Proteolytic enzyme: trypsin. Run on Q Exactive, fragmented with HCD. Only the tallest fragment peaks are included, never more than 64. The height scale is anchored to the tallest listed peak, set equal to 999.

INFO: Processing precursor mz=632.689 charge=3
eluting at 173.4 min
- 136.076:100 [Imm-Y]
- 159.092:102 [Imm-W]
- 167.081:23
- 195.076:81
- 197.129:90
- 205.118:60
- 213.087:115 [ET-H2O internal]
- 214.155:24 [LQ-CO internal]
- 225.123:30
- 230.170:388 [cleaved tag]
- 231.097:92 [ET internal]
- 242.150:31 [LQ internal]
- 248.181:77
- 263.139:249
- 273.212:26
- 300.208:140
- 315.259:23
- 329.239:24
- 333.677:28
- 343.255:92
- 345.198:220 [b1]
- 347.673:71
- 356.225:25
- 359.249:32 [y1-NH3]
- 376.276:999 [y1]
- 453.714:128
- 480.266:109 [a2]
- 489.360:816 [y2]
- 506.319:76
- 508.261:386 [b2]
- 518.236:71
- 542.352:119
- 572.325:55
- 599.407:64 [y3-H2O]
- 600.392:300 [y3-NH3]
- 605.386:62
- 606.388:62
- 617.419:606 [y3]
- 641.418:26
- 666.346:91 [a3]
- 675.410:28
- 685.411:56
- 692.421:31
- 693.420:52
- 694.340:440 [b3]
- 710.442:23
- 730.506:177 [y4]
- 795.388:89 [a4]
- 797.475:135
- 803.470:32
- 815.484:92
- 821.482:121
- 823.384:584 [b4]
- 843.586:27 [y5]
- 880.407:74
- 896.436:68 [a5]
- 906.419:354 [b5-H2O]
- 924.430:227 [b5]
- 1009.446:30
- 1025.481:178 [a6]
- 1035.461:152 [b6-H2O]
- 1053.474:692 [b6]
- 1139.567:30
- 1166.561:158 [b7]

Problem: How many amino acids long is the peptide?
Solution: Number of residues: 11.

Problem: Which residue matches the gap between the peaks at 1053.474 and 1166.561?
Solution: The interval measures 113.087 and matches leucine or isoleucine (L/I), residue mass 113.084.

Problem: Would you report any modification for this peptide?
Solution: The answer is yes: a TMT 6/10/11-plex tag on the N-terminus and a TMT 6/10/11-plex tag on K11.

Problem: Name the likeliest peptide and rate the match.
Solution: [+229.1629]-DYWETELLQLK[+229.1629]
Estimated confidence: 0.99

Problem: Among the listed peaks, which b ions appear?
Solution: b1, b2, b3, b4, b5, b6 and b7.

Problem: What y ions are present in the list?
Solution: y1, y2, y3, y4 and y5.

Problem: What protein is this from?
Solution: Calcium-binding and coiled-coil domain-containing protein 2 (CALCOCO2, Q13137), residues 203 to 213.

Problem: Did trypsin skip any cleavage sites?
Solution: No, none.